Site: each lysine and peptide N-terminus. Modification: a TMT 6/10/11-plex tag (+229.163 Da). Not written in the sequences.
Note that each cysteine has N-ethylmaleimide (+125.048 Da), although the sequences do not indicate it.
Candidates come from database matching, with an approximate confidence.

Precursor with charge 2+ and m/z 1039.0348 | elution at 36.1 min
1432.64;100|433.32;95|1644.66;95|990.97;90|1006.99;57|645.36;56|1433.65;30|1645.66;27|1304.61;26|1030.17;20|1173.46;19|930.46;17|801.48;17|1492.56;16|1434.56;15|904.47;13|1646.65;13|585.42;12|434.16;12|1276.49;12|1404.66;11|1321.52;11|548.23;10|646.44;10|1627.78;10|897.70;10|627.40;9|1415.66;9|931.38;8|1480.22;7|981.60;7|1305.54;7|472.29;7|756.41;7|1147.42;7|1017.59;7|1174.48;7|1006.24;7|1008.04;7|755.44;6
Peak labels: y2+ +GK at 433.32; y3+ +N(+0.98) at 548.23; y4+ +P at 645.36; y6+ +MQ at 904.47; y8+ +NE at 1147.42; y9+ +E at 1276.49; y11+ +SE at 1492.56; b2+ +EI at 472.29; b3+ +L at 585.42; b5+ +SE at 801.48; b6+ +E at 930.46; b8+ +NE at 1173.46; b9+ +M at 1304.61; b10+ +Q at 1432.64; b12+ +PN(+0.98) at 1644.66; y4-H2O+ at 627.40; y5-H2O+ at 755.44; y5-NH3+ at 756.41; b10-NH3+ at 1415.66; b12-NH3+ at 1627.78; a10+ at 1404.66; p-H2O++ at 1030.17; y2+ isotope at 434.16; y4+ isotope at 646.44; b6+ isotope at 931.38; b8+ isotope at 1174.48; b9+ isotope at 1305.54; b10+ isotope at 1433.65; b12+ isotope at 1645.66
Best candidate: EILSEENEMQPN(+0.98)GK (0.99)
Monoisotopic mass: 2076.0451 Da | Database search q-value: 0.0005 | Neutral mass: 2076.055 Da | Residues whose order the peaks leave open: E1-I2, S4-E5, N7-E8, G13-K14

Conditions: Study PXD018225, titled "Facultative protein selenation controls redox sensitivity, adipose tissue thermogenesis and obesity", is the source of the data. This sample is of Mus musculus origin. Proteolytic enzyme: trypsin. Instrument: LTQ Orbitrap Velos (fragmentation by CID). Expect fragment mass errors of up to 0.5 m/z.